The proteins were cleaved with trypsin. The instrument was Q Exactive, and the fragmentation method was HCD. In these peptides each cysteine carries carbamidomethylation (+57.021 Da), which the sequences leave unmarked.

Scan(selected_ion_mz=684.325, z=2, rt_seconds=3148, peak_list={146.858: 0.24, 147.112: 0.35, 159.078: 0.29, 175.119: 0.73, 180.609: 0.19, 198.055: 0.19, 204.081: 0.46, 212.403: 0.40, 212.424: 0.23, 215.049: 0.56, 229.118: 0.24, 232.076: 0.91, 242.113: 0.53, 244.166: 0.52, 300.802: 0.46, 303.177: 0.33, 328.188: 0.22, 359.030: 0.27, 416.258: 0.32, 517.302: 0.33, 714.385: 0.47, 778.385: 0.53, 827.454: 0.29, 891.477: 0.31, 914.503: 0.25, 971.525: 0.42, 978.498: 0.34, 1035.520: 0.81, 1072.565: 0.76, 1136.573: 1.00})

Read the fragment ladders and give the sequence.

With a charge of 2+, the precursor at m/z 684.325 amounts to 1366.635 Da as a neutral molecule.

We read the y series from the C-terminus, starting from water plus a proton (19.018):
y1 175.119: +156.101 = R
y2 303.177: +128.058 = Q
y3 416.258: +113.081 = L/I
y4 517.302: +101.044 = T
y6 778.385: +261.083 = a gap that may be C(+57.02) + T, or M(+15.99) + N (this step gives no order)
y7 891.477: +113.092 = L/I
y8 978.498: +87.021 = S
y9 1035.520: +57.022 = G
y10 1136.573: +101.053 = T
From the last y ion up to MH+: 231.07 = a gap that may be A + C(+57.02) (this step gives no order)

Reading, N- to C-terminus: [231.07]TGSL[261.083]TLQR (unresolved stretches are given as masses). Leu and Ile weigh the same, so both are written L.

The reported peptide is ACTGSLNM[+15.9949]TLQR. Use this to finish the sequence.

231.07 = AC[+57.0215] (calculated 231.068)
261.083 = NM[+15.9949] (calculated 261.078)
The peptide's calculated mass is 1366.633 Da.

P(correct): 99%
Marked peaks: 159.08: int TG, 175.12: y1, 204.08: a2, 232.08: b2, 303.18: y2, 416.26: y3, 517.30: y4, 714.39: y6-64, 778.39: y6, 891.48: y7, 914.50: y8-64, 971.53: y9-64, 978.50: y8, 1035.52: y9, 1072.57: y10-64, 1136.57: y10